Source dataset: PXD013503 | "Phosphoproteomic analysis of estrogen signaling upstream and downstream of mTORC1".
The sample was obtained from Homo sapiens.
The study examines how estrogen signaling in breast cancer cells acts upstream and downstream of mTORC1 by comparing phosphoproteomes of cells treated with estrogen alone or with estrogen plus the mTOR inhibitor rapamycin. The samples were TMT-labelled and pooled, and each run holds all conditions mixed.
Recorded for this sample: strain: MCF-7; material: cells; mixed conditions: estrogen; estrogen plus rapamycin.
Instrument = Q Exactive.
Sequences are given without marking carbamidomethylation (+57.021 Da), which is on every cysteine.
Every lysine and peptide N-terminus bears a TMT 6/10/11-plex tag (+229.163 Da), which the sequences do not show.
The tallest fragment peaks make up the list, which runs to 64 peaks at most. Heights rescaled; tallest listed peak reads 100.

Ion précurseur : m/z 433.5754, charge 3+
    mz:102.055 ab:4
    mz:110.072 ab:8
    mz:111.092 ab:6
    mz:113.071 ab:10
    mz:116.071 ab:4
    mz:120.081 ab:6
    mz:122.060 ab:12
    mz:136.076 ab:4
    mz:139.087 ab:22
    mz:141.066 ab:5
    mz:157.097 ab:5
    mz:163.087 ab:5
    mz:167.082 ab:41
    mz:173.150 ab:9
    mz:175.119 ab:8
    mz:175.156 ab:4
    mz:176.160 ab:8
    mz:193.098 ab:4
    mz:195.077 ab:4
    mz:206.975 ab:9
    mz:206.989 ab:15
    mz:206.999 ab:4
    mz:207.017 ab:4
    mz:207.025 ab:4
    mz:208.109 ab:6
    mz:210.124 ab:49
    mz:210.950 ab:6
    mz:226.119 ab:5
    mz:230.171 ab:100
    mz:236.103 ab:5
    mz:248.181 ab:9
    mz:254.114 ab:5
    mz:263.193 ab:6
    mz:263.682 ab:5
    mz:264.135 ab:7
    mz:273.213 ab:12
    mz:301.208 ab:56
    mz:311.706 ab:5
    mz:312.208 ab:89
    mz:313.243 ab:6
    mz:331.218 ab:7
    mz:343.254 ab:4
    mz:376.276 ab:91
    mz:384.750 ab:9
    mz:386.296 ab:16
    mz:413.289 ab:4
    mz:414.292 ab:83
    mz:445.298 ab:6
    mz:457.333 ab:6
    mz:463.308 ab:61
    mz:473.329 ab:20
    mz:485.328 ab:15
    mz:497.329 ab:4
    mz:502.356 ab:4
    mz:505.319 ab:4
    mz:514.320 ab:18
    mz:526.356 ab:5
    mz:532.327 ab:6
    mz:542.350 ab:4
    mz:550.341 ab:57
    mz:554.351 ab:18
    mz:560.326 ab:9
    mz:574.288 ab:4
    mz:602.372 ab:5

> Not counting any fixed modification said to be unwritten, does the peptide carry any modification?
Yes, the peptide is modified: phosphorylation on S4.

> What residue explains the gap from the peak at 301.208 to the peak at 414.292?
Gap: 113.084 | Match: leucine or isoleucine (L/I) | Residue mass: 113.084

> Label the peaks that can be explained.
376.28 [y_1], 463.31 [y_2], 550.34 [y_3], 301.21 [b_1], 414.29 [b_2], 485.33 [b_3], 445.30 [y_2-H2O], 532.33 [y_3-H2O], 554.35 [b_4-H3PO4], 273.21 [a_1], 386.30 [a_2], 457.33 [a_3], 230.17 [tag ion]

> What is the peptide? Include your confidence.
1. ALAS[Phospho]PSSK (confidence 0.98)

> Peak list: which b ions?
b1, b2 and b3.